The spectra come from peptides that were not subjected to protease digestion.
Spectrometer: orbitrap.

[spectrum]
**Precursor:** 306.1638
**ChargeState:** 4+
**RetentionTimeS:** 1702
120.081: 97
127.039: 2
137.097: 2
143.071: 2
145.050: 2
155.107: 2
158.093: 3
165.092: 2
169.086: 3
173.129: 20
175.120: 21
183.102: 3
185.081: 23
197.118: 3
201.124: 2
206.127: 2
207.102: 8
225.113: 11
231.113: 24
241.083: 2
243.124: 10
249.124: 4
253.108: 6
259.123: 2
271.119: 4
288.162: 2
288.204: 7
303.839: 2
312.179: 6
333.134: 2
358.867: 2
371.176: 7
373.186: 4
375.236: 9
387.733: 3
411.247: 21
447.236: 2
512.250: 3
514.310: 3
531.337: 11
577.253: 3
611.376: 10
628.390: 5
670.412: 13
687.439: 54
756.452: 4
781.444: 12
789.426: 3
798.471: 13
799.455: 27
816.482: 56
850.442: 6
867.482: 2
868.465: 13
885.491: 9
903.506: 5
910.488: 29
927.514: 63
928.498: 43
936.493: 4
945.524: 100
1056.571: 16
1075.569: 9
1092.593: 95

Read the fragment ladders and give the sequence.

The 4+ precursor ion, m/z 306.1638, has neutral mass 1220.626 Da.

The y ladder begins at 19.018 (water plus a proton) and is read from the C-terminus:
y1 175.120: +156.102 = R
y2 288.204: +113.084 = L/I
y3 375.236: +87.032 = S
y4 531.337: +156.101 = R
y5 687.439: +156.102 = R
y6 816.482: +129.043 = E
y7 945.524: +129.042 = E
y8 1092.593: +147.069 = F
Beyond the last y ion, up to the whole peptide (MH+): 129.04 = E

The spectrum matches EFEERRSLR, whose calculated mass is 1220.626 Da. The masses do not tell L from I, so that choice is not read from the ladders.

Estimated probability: 0.99
Annotated peaks: 120.081 immonium F | 158.093 y1-NH3 | 173.129 int SL-CO | 175.120 y1 | 201.124 int SL | 249.124 a2 | 288.204 y2 | 375.236 y3 | 514.310 y4-NH3 | 531.337 y4 | 670.412 y5-NH3 | 687.439 y5 | 798.471 y6-H2O | 799.455 y6-NH3 | 816.482 y6 | 927.514 y7-H2O | 928.498 y7-NH3 | 945.524 y7 | 1075.569 y8-NH3 | 1092.593 y8